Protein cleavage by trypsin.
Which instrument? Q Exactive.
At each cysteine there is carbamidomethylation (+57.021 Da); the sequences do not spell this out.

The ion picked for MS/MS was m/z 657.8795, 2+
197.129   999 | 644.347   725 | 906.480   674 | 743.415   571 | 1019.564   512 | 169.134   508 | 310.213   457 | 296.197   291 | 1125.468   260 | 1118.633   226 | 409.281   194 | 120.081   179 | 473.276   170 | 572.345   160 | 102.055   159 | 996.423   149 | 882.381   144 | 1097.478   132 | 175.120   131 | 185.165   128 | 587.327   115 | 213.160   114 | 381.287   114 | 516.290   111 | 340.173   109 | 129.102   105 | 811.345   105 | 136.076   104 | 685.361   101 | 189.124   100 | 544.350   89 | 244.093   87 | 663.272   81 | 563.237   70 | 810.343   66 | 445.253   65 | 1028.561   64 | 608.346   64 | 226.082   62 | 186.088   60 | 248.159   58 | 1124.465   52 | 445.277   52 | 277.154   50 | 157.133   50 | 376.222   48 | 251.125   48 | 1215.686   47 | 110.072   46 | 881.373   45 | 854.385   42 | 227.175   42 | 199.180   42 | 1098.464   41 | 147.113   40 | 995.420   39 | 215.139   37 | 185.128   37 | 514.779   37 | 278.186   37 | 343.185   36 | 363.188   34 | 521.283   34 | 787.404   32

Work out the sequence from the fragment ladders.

Since the precursor at m/z 657.8795 has charge 2+, its neutral mass is 1313.744 Da.

From the C-terminus, the y series, with water plus one proton (19.018) as its origin:
y1 175.120: +156.102 = R
y? 445.253: +270.133 = possibly N + R
y? 516.290: +71.037 = A
y? 587.327: +71.037 = A
y? 644.347: +57.020 = G
y? 743.415: +99.068 = V
y? 906.480: +163.065 = Y
y? 1019.564: +113.084 = L/I
y? 1118.633: +99.069 = V
y? 1215.686: +97.053 = P
End of the y ladder to MH+: 99.07 = V

We read the b series from the N-terminus, starting from a proton (1.007):
b2 197.129: +196.122 = possibly P + V
b3 296.197: +99.068 = V
b4 409.281: +113.084 = L/I
b5 572.345: +163.064 = Y

Sequence with mass gaps: VPVLYVGAA<gap 270.133>R. Each L may be isoleucine.

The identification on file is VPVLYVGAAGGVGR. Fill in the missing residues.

270.133 = GGVG (calculated 270.133)
Peptide mass: 1313.746 Da (calculated).

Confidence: 0.99
Fragment matches: 197.129 b2, 644.347 y8, 906.480 y10, 743.415 y9, 1019.564 y11, 169.134 a2, 310.213 int PVL, 296.197 b3, 1118.633 y12, 409.281 b4, 473.276 int PVLY, 572.345 b5, 175.120 y1, 185.165 int VL-CO, 587.327 y7, 213.160 int VL, 381.287 a4, 516.290 y6, 136.076 immonium Y, 544.350 a5, 445.253 y5, 608.346 y13++, 186.088 int AGG, 277.154 int LY, 376.222 int VLY, 1215.686 y13, 278.186 b3-H2O